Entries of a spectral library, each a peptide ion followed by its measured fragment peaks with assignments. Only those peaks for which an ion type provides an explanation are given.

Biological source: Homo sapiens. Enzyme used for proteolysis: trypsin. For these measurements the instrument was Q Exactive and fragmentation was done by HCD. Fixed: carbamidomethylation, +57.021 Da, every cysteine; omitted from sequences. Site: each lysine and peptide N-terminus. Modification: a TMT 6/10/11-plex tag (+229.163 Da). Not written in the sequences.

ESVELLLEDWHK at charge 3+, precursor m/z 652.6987
  peak(159.092, 31) W immonium
  peak(199.181, 4) internal-LL-CO
  peak(215.139, 5) internal-EL-CO
  peak(227.175, 3) internal-LL
  peak(230.170, 45) whole tag
  peak(243.134, 6) internal-EL
  peak(257.171, 37) y2^2
  peak(324.146, 5) internal-WH
  peak(331.218, 3) a1
  peak(341.697, 15) y3-NH3^2
  peak(350.210, 7) y3^2
  peak(358.161, 5) internal-LED
  peak(359.213, 10) b1
  peak(376.276, 79) y1
  peak(407.724, 3) y4^2
  peak(418.249, 2) a2
  peak(446.245, 14) b2
  peak(463.241, 2) y5-H2O^2
  peak(495.325, 3) y2-H2O
  peak(513.335, 55) y2
  peak(517.319, 7) a3
  peak(527.304, 3) b3-H2O
  peak(545.314, 20) b3
  peak(646.360, 8) a4
  peak(674.356, 100) b4
  peak(699.414, 19) y3
  peak(759.447, 8) a5
  peak(787.440, 87) b5
  peak(814.441, 12) y4
  peak(872.529, 3) a6
  peak(900.525, 44) b6
  peak(925.472, 4) y5-H2O
  peak(943.483, 12) y5
  peak(1013.609, 8) b7
  peak(1056.568, 6) y6
  peak(1142.653, 3) b8
  peak(1169.649, 2) y7
  peak(1257.677, 16) b9
Est. probability: 0.99

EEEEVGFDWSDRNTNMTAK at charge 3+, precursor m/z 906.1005
  peak(159.092, 18) W immonium
  peak(230.170, 98) whole tag
  peak(331.217, 24) a1
  peak(359.212, 46) b1
  peak(376.275, 49) y1
  peak(447.313, 33) y2
  peak(460.259, 14) a2
  peak(488.255, 34) b2
  peak(548.361, 33) y3
  peak(582.821, 56) y8^2
  peak(589.303, 12) a3
  peak(617.299, 36) b3
  peak(679.402, 18) y4
  peak(718.345, 19) a4
  peak(746.340, 70) b4
  peak(767.887, 7) y11-H2O^2
  peak(768.382, 7) y11-NH3^2
  peak(776.890, 100) y11^2
  peak(793.443, 22) y5
  peak(817.414, 8) a5
  peak(845.411, 30) b5
  peak(894.492, 16) y6
  peak(900.098, 10) parent-H2O^3
  peak(902.428, 24) b6
  peak(936.452, 8) y14^2
  peak(936.949, 12) y14^2 M+1
  peak(985.985, 9) y15^2
  peak(1019.462, 8) b15^2
  peak(1021.503, 4) a7
  peak(1049.500, 12) b7
  peak(1135.491, 7) b17^2
  peak(1164.524, 66) b8
  peak(1164.638, 5) y8
  peak(1179.546, 7) y18^2
  peak(1180.041, 13) y18^2 M+1
  peak(1552.663, 9) b11
Est. probability: 0.99